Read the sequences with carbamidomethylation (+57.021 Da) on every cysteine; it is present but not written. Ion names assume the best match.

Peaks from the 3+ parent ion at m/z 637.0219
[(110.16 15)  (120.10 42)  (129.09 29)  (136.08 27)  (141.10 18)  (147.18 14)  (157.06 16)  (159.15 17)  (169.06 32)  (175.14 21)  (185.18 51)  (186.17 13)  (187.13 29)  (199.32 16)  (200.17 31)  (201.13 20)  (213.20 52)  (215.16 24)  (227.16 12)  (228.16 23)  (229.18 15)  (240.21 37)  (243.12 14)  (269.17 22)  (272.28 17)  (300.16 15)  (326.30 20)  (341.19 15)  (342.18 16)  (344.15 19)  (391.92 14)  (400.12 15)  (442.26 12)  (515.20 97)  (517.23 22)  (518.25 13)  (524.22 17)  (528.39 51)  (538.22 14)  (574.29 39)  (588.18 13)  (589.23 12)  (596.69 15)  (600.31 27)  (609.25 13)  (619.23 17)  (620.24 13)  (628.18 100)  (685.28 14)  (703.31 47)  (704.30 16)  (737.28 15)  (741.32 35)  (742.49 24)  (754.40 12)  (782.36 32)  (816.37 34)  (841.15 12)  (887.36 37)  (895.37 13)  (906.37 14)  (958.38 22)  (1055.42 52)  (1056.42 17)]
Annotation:
| m/z | ion |
|---|---|
| 628.18 | b5 |
| 515.20 | b4 |
| 1055.42 | y10 |
| 528.39 | y10(2+) |
| 703.31 | y6 |
| 574.29 | y5 |
| 887.36 | y8 |
| 741.32 | b6 |
| 816.37 | y7 |
| 517.23 | y4 |
| 269.17 | b2 |
| 958.38 | y9 |
| 175.14 | y1 |
| 1056.42 | y10 iso1 |
| 157.06 | y1-18 |
| 704.30 | y6 iso1 |
| 400.12 | b3 |
| 538.22 | b10-18(2+) |
| 685.28 | y6-18 |
What it could be:
  (+26.02)-LEMDILIPAALEGQITR | 90%
PTMs: an acetaldehyde adduct on the N-terminus | Theoretical neutral mass: 1908.0390 Da | Precursor mass error: +2.5 ppm | Share of listed intensity explained: 42% | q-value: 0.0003 | Measured neutral mass: 1908.044 Da

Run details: The sample was prepared from Salmonella phage SPN3US. The sample: material: cells; medium: M9CA medium with glucose. The peptides come from proteins digested with trypsin. The instrument used was Orbitrap Fusion Lumos. Low-resolution MS/MS; allow 0.5 m/z on fragment masses.